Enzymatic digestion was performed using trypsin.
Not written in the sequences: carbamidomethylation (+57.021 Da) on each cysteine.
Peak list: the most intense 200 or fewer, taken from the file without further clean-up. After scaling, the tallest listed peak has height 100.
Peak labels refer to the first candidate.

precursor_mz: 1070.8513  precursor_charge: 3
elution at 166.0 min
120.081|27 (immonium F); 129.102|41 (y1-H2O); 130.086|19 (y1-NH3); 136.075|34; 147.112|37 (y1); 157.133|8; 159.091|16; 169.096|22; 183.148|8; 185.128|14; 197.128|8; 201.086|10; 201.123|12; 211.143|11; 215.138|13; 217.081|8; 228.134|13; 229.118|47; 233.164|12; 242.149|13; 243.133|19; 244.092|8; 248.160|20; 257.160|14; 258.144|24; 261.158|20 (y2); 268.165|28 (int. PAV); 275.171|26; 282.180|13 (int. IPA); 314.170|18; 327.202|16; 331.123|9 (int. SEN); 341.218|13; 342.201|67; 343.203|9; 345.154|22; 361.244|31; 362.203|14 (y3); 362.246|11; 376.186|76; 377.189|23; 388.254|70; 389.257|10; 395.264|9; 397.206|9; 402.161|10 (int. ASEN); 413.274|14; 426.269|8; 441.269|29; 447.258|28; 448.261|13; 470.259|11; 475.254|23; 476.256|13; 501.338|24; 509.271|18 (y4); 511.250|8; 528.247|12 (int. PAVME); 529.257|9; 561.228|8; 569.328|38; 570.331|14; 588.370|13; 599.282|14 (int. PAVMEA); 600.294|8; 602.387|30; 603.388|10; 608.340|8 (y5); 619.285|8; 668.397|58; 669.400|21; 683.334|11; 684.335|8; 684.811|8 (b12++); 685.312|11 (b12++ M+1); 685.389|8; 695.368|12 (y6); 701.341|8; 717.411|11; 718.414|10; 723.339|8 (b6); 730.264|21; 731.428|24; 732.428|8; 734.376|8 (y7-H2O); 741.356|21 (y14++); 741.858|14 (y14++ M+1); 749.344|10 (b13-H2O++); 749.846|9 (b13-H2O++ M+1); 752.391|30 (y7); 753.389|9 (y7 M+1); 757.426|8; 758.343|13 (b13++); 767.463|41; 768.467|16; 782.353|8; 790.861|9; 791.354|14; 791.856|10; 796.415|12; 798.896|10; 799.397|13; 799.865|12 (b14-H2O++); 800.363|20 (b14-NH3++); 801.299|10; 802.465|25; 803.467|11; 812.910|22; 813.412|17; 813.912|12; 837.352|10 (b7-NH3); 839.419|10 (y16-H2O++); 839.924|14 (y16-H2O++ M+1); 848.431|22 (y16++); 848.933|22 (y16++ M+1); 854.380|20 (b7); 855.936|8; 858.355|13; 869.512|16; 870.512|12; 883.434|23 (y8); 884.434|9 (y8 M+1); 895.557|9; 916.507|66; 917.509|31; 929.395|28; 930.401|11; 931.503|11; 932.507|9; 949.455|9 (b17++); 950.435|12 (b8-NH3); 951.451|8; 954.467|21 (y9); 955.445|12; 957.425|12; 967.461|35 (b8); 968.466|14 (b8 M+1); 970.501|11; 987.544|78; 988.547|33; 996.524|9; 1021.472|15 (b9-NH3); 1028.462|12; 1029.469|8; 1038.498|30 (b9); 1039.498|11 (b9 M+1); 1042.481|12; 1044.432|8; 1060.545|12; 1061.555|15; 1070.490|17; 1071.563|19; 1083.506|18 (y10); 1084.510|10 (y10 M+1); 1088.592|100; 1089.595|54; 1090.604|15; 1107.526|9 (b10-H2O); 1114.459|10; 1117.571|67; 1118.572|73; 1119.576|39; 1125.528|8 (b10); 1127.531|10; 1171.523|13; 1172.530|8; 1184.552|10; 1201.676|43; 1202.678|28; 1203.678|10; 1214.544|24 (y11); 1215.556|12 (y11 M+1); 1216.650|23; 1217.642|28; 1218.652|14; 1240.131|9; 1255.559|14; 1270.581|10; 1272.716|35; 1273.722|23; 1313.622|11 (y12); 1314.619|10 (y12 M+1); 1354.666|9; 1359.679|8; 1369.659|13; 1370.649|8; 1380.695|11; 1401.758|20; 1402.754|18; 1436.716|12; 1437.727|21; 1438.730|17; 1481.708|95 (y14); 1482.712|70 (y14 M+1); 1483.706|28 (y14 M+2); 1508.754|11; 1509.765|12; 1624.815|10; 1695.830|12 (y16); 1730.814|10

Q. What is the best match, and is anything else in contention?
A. QTNHLEMIASENFTIPAVMEAMGSVFTNK
Probability correct: 0.99